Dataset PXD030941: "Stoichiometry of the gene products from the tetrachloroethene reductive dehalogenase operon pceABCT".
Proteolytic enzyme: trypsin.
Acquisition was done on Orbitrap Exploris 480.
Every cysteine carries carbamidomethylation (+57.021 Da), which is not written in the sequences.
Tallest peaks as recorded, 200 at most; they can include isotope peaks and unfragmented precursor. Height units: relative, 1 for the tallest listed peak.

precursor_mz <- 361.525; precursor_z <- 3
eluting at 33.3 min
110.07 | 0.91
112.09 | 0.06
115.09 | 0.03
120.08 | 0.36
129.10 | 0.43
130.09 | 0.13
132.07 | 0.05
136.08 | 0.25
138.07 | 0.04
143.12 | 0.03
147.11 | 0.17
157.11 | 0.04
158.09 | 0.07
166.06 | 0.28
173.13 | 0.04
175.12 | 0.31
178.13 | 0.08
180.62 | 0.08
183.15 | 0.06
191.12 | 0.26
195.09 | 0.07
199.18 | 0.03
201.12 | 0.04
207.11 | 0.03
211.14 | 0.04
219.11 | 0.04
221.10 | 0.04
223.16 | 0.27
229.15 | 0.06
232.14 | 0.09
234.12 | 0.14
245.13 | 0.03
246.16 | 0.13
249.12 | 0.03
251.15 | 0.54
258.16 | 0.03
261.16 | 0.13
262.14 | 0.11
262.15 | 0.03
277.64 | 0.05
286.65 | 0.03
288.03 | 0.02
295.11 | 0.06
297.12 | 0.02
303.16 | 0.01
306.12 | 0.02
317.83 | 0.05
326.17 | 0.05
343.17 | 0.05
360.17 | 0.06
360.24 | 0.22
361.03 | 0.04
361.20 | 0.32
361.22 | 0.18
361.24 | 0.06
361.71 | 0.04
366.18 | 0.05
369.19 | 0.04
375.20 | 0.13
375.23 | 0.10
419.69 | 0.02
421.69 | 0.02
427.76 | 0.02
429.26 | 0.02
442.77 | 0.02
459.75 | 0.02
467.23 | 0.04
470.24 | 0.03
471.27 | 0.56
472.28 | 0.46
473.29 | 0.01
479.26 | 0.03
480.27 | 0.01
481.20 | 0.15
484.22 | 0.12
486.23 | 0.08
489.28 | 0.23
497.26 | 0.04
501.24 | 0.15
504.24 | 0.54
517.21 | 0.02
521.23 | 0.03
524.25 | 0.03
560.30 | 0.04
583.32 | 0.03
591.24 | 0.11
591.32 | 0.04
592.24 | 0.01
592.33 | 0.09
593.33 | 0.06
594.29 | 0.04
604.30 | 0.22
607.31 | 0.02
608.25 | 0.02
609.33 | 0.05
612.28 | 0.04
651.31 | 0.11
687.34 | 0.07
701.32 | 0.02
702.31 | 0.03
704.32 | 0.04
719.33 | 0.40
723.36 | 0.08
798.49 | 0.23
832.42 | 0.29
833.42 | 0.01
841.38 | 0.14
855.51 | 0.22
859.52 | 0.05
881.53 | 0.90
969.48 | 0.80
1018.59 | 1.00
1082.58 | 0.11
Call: LHLDDEGRK (confidence 0.99)
Modifications: none; Molecular formula: C45H75N15O16; Share of listed intensity explained: 31%; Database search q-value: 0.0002; Precursor neutral mass: 1081.553 Da
Fragment assignments: 147.11 y1, 180.62 y3 2+, 489.28 y4, 604.30 y5, 719.33 y6, 832.42 y7, 251.15 b2, 479.26 b4, 594.29 b5, 129.10 y1-H2O, 130.09 y1-NH3, 471.27 y4-H2O, 701.32 y6-H2O, 223.16 a2, 343.17 int. EGR, 366.18 int. HLD, 481.20 int. HLDD, 110.07 imm H, 112.09 imm R-NH3, 480.27 b4 13C, 833.42 y7 13C